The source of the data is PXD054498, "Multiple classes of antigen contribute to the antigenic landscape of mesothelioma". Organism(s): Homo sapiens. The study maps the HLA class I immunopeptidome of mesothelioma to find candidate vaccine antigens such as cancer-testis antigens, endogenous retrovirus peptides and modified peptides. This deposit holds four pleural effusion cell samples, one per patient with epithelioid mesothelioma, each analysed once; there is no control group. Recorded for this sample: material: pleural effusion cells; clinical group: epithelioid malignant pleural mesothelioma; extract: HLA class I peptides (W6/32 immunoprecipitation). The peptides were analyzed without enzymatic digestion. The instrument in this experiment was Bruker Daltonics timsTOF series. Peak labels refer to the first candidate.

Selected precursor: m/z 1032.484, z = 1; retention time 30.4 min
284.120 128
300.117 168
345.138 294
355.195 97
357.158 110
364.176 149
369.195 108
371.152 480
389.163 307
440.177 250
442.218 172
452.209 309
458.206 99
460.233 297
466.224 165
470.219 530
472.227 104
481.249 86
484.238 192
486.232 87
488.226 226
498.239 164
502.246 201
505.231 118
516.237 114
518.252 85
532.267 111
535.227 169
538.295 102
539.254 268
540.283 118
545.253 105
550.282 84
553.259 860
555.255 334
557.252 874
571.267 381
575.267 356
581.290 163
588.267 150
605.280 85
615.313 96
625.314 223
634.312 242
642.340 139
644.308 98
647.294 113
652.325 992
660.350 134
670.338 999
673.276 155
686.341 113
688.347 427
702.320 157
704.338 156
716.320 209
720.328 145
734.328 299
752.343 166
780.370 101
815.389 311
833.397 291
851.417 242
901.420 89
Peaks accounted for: y2 +YY at 345.138, y3 +L at 458.206, y4 +S at 545.253, y5 +V at 644.308, b4 at 389.163, b5 +V at 488.226, b6 +S at 575.267, b7 +L at 688.347, b8 +Y at 851.417, b4-18 at 371.152, b5-18 at 470.219, b6-18 at 557.252, b7-18 at 670.338, b8-18 at 833.397, a5 at 460.233, a7 at 660.350
Best hit: ATESVSLYY - almost certain, 99%
Modified residues: none; Formula: C47H69N9O17; Calculated monoisotopic mass: 1031.4811 Da; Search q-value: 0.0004; Precursor neutral mass: 1031.477 Da; Order taken from the database: A1-S4